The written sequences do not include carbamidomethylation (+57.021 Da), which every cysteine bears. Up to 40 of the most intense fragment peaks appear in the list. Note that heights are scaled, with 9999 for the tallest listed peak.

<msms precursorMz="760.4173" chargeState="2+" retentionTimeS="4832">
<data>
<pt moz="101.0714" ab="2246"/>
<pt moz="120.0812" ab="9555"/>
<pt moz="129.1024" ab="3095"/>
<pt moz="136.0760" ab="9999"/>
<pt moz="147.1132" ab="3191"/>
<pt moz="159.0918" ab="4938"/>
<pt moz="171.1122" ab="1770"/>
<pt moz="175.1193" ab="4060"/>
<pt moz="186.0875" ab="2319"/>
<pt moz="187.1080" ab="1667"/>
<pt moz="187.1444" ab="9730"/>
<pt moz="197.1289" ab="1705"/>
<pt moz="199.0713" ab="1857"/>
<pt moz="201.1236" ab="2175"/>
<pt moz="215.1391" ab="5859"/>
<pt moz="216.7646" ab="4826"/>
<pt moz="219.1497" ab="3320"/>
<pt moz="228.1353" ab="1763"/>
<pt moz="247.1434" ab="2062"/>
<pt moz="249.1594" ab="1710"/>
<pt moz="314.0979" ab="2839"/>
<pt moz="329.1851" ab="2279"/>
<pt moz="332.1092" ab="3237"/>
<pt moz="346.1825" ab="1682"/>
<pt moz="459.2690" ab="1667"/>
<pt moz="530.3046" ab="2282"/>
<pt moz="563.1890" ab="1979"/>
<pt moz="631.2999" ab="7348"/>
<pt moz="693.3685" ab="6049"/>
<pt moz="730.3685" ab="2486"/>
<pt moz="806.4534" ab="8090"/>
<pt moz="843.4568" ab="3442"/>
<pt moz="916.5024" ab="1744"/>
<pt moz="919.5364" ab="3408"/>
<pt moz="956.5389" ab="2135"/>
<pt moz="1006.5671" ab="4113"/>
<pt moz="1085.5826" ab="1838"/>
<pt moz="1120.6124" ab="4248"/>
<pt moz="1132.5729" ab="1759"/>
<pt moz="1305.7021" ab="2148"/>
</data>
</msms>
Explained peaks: 136.08 -> immonium Y, 187.14 -> a2+, 806.45 -> y7+, 693.37 -> y6+, 215.14 -> b2+, 1120.61 -> y10+, 1006.57 -> y9+, 175.12 -> y1+, 919.54 -> y8+, 186.09 -> internal NA, 530.30 -> y5+, 329.19 -> b3+, 201.12 -> internal SI, 1305.70 -> y12+, 228.14 -> internal LN, 197.13 -> b2-H2O+, 346.18 -> y3+, 459.27 -> y4+
Proposed peptides:
#1 TLNANSIIYALNGR (99%)
Mods: none; Chemical formula: C66H110N20O21; Calculated mass: 1518.8154 Da; Order not fixed by the main ion series: T1-L2, N12-G13

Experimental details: Enzymatic digestion was performed using trypsin. Peptides were fragmented with HCD.